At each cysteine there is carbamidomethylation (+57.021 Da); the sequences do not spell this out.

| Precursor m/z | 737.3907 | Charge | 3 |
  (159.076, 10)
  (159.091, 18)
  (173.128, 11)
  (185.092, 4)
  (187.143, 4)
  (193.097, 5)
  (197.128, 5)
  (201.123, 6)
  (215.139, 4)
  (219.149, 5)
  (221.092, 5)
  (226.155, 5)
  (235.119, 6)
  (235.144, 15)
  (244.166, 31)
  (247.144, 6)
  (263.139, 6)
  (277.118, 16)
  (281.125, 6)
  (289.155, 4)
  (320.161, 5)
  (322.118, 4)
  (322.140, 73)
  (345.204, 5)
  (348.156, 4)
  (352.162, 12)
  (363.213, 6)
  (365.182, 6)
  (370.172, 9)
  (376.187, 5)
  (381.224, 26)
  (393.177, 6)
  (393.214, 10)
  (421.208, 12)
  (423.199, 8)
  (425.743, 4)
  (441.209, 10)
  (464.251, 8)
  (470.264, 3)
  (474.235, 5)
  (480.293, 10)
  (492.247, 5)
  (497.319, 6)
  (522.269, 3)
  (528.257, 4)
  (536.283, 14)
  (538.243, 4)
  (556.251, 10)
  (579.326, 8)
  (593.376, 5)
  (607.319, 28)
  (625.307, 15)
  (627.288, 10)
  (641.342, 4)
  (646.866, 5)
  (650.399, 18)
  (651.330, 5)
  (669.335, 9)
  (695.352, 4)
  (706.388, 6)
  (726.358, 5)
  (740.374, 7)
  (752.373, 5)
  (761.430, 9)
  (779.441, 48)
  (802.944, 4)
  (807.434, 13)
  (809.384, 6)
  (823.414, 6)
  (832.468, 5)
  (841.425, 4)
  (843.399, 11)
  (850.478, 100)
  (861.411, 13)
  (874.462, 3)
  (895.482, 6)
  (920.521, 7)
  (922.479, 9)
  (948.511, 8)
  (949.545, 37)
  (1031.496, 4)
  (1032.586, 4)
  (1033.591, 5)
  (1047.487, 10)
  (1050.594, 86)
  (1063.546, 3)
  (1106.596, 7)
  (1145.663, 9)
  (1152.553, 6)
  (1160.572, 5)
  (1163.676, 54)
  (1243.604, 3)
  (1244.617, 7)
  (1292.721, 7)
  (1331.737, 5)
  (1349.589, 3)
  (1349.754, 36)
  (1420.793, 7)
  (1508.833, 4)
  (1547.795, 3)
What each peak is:
b2: 159.076
immonium W: 159.091
int TV-CO: 173.128
int PS: 185.092
int LT-CO: 187.143
int GY-CO: 193.097
int LT-H2O: 197.128
int TV: 201.123
int LT: 215.139
int GY: 221.092
y2-H2O: 226.155
int HP: 235.119
int YV-CO: 235.144
y2: 244.166
int YV: 263.139
int GYV: 320.161
b3: 322.140
y3-H2O: 363.213
y3: 381.224
a4: 393.214
b4: 421.208
y8++: 425.743
a5: 464.251
b5-H2O: 474.235
y4: 480.293
b5: 492.247
y5: 593.376
y6: 650.399
y7-H2O: 761.430
y7: 779.441
y15++: 802.944
y8-H2O: 832.468
b10-H2O: 843.399
y8: 850.478
b10: 861.411
y18++: 895.482
y9: 949.545
y10-H2O: 1032.586
b11: 1047.487
y10: 1050.594
y11-H2O: 1145.663
b12: 1160.572
y11: 1163.676
b13-H2O: 1243.604
y12-H2O: 1331.737
y12: 1349.754
y13: 1420.793
Proposed sequence: TGYVAGGPSAWLTVAEGIVHPK 99%
Modifications: none
Molecular formula: C102H156N26O29
Mass error: -1.3 ppm
Intensity explained: 68%
Cleavages seen: 17 of 21
Residues the ladder does not order: T1-G2, P8-S9, P21-K22

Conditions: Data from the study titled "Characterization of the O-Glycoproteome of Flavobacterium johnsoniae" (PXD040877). Taxonomy: Flavobacterium johnsoniae UW101. The proteins had been digested by trypsin. The spectra were recorded on Orbitrap Fusion Lumos.